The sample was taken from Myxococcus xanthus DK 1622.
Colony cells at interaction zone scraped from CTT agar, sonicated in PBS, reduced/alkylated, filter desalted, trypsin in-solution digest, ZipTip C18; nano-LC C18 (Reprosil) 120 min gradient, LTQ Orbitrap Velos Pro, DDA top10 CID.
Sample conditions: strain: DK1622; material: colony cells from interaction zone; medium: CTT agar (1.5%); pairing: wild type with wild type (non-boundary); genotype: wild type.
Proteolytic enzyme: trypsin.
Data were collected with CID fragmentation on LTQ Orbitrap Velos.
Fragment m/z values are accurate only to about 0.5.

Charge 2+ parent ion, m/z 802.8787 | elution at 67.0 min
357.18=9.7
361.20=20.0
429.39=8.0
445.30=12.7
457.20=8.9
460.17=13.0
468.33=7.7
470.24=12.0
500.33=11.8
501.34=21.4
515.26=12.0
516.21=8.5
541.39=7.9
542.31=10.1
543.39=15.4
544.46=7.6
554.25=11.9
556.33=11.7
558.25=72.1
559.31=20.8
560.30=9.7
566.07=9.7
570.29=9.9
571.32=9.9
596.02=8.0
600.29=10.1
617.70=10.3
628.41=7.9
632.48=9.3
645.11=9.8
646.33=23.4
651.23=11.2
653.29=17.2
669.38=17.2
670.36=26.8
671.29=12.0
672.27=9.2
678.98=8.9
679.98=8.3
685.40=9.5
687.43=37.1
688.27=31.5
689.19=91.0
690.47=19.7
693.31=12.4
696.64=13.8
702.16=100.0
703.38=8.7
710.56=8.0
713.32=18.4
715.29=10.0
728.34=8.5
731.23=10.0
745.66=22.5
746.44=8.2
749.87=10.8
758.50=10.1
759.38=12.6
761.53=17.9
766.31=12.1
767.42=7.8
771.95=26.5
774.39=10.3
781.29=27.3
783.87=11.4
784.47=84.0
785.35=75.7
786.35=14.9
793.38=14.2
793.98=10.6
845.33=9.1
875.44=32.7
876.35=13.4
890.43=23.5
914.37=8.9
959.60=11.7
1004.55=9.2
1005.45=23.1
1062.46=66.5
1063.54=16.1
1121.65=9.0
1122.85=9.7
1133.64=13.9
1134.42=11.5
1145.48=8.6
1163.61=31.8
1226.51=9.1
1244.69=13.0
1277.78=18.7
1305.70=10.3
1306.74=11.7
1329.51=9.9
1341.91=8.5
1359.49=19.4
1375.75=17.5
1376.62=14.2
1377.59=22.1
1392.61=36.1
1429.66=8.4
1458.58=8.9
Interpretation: LVDNTGDEDWVDVK
ID confidence: 0.99
PTMs: none
Molecular formula: C69H105N17O27
Calculated mass: 1603.7366 Da
Explained intensity: 20%
Cleavages seen: 10 of 13
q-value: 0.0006
Protein match: DUF4139 domain-containing protein (MXAN_0657, Q1DEJ8)
Position in protein: 236-249
Measured neutral mass: 1603.743 Da
Peptide ends: one end was not made by the enzyme
Order not shown by the fragments: L1-V2, D3-N4, E8-D9
Matched peaks:
1062.46	y9
1392.61	y12
1163.61	y10
890.43	y7
646.33	y5
1005.45	y8
361.20	y3
1359.49	b12
1063.54	y9 iso1
543.39	b5
460.17	y4
515.26	a5
793.98	precursor-H2O 2+
600.29	b6
715.29	b7
1226.51	b11-H2O
1458.58	b13
1145.48	b10
628.41	y5-H2O